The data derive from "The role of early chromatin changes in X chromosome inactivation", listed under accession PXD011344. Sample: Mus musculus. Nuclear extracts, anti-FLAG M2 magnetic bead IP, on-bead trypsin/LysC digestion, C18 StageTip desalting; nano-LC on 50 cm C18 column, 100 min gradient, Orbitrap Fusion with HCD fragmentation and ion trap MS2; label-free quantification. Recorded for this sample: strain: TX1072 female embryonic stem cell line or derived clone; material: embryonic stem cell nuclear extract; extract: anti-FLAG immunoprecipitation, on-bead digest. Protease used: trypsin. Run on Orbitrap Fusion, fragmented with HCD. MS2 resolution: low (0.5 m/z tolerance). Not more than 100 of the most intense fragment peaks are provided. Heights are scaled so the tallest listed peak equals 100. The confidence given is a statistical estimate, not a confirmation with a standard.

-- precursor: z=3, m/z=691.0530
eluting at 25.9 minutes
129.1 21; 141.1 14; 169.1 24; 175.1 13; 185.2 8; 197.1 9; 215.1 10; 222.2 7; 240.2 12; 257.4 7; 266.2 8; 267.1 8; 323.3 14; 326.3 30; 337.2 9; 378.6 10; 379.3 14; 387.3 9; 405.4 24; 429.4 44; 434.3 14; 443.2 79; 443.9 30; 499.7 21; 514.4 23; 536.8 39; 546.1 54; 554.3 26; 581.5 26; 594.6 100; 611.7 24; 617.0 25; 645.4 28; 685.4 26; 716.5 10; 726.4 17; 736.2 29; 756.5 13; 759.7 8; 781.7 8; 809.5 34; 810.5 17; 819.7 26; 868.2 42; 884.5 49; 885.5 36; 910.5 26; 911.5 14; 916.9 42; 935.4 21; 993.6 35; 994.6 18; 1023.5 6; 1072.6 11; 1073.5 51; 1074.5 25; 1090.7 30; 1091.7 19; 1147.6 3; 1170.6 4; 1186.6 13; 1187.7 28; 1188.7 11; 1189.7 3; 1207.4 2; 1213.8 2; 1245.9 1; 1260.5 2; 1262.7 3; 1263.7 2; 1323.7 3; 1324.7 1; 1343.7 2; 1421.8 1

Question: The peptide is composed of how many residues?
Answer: 20 residues long.

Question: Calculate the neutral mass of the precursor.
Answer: The expression (m/z − 1.00728) × 3 evaluates to 2070.137 Da.

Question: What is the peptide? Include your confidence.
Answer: APAPPPPQQPPPSPVVPNRK
Chance of being right: 0.99

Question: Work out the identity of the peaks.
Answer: y1-H2O (129.1); a2 (141.1); b2 (169.1); b3-H2O (222.2); b3 (240.2); b6++ (266.2); b4 (337.2); y7++ (405.4); b5 (434.3); y4 (514.4); y10-H2O++ (536.8); y10++ (546.1); y11++ (594.6); y17+++ (611.7); prec-H2O+++ (685.4); b8 (756.5); y7 (809.5); y7 isotope (810.5); y15++ (819.7); y16++ (868.2); b9 (884.5); b9 isotope (885.5); y17++ (916.9); y9 (993.6); y9 isotope (994.6); y10-H2O (1072.6); y10 (1090.7); y10 isotope (1091.7); y11-NH3 (1170.6); y11 (1187.7); y11 isotope (1188.7); b13 (1262.7); b13 isotope (1263.7)

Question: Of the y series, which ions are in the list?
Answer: y4, y7, y9, y10, y11, y15, y16 and y17.

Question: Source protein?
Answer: Protein cordon-bleu (Cobl, Q5NBX1), residues 360 to 379.

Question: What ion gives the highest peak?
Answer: Ion: y11++. m/z: 594.6. Corresponds to the last 11 residues (PPPSPVVPNRK), charge 2+.

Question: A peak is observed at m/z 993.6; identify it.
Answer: The m/z 993.6 peak is y9, meaning the last 9 residues (PSPVVPNRK), charge 1+.